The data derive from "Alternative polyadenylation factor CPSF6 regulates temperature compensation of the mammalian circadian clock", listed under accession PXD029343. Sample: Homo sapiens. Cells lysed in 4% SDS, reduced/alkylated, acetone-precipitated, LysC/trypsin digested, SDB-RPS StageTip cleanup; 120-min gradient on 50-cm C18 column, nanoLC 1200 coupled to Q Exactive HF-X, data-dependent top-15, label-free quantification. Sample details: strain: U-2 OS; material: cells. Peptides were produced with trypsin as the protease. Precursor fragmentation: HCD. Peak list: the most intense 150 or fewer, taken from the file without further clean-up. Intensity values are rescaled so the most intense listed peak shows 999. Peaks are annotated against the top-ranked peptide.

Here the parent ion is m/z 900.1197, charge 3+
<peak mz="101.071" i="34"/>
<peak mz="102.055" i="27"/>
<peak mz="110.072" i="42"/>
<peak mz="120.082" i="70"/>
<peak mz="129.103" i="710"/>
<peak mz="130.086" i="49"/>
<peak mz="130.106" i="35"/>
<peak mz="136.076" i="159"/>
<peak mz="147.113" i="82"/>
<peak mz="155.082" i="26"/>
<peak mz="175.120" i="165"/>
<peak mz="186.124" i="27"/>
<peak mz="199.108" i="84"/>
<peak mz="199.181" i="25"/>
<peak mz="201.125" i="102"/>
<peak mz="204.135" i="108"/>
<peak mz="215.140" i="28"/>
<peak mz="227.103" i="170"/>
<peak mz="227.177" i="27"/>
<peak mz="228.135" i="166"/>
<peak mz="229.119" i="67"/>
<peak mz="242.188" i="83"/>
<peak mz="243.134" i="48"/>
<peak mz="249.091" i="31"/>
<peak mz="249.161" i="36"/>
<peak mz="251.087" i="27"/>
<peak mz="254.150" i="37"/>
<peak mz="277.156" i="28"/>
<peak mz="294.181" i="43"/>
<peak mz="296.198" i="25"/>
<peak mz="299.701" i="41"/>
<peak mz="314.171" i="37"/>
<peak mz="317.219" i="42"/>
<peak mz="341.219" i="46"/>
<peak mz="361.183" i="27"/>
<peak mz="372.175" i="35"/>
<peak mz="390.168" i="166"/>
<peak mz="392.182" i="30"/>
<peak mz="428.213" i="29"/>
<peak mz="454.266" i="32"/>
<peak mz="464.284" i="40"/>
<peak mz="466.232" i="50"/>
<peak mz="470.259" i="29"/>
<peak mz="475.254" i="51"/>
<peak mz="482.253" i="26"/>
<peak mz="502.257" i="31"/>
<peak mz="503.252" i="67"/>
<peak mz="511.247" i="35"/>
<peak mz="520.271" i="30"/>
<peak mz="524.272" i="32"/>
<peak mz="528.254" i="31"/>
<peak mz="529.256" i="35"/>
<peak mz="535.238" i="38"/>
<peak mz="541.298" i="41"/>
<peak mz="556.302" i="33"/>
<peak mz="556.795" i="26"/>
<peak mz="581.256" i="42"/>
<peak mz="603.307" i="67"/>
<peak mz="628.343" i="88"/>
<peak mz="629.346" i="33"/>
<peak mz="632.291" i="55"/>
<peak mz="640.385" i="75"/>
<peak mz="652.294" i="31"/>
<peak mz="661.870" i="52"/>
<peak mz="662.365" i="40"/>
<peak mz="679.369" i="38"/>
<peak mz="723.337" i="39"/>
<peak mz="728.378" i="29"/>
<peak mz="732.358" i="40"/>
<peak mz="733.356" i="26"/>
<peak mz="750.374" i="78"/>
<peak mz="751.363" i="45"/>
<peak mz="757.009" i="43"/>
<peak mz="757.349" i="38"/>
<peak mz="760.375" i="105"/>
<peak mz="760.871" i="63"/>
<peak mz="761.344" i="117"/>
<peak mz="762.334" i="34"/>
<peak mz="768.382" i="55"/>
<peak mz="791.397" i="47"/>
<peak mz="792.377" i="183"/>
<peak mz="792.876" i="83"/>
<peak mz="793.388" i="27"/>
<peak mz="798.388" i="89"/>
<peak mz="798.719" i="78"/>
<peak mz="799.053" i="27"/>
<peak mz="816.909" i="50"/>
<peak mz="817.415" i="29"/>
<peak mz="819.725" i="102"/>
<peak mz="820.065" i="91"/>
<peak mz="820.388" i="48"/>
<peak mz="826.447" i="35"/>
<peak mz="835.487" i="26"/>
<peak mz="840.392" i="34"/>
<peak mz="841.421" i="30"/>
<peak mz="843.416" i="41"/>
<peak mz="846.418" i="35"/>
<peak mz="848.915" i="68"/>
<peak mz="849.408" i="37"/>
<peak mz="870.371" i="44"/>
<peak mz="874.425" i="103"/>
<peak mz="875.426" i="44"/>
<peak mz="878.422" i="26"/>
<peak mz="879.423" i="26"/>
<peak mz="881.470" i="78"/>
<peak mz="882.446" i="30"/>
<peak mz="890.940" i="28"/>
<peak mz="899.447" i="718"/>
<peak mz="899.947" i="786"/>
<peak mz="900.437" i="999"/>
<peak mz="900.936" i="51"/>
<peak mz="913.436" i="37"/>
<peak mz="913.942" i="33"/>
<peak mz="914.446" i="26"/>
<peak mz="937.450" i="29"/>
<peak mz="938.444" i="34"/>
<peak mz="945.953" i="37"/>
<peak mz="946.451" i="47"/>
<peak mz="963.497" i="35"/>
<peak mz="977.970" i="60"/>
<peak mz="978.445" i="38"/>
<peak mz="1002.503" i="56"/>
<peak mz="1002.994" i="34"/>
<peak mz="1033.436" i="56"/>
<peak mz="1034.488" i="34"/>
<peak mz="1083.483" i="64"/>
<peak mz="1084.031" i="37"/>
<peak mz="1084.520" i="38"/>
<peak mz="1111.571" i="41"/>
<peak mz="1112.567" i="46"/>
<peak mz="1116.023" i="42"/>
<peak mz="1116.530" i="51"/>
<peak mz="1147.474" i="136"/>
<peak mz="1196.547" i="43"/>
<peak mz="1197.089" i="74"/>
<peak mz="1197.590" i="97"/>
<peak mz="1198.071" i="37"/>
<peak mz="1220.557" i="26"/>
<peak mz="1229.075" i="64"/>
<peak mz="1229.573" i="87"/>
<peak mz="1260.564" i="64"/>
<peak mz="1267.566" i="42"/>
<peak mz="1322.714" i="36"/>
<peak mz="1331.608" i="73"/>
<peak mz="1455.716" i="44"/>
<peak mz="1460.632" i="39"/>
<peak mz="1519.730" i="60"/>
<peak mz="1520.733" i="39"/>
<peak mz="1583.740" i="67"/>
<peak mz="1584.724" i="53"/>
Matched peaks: y1 +K (147.11); y2 +G (204.14); y3 +L (317.22); y4 +F (464.28); y6 +SQ (679.37); y7 +F (826.45); y8 +H (963.50); y8^2 (482.25); y13 (1583.74); y13^2 (792.38); y14^2 +L (848.92); y15^2 +E (913.44); y16^2 +E (977.97); y17^2 +L (1034.49); y18^2 +Y (1116.02); y20^2 +PE (1229.08); y20^3 (819.73); b2 +LK (242.19); b8 (1002.50); y1-H2O (129.10); y1-NH3 (130.09); y2-H2O (186.12); y13-CH4SO (1519.73); y13-CH4SO^2 (760.38); y14-NH3^2 (840.39); y16-CH4SO^2 (945.95); y18-CH4SO^2 (1084.03); y20-NH3^2 (1220.56); int. LEE (372.18); int. PEY (390.17); int. PEYL (503.25); int. EYLE (535.24); int. PEYLE (632.29); imm. Q (101.07); imm. E (102.06); imm. H (110.07); imm. F (120.08); imm. Y (136.08); y1-H2O isotope (130.11); y13-CH4SO^2 isotope (760.87); y13^2 isotope (792.88); y20^3 isotope (820.07); y15^2 isotope (913.94); y15^2 2nd isotope (914.45); y16-CH4SO^2 isotope (946.45); y18^2 isotope (1116.53); y20^2 isotope (1229.57); y13-CH4SO isotope (1520.73)
ID: LKPEYLEELPTM[Oxidation]M[Oxidation]QHFSQFLGK
Estimated confidence: firm, 99%
PTMs: oxidation on M12 and oxidation on M13 | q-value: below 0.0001 | From protein: Glutathione S-transferase Mu 4 (GSTM4, Q03013) | Position in protein: 123-144 | Measured neutral mass: 2697.337 Da
Probable second peptide in the scan: LNLEAINYM[Oxidation]AADGDFK, charge 2, m/z 900.93; its peaks: b2 (228.14); y2 (294.18); b3 (341.22); y4 (466.23); b4 (470.26); b5 (541.30); y5 (581.26); y6 (652.29); y7 (723.34); y8 (870.37); y9 (1033.44); y10 (1147.47); y11 (1260.56); y13 (1460.63)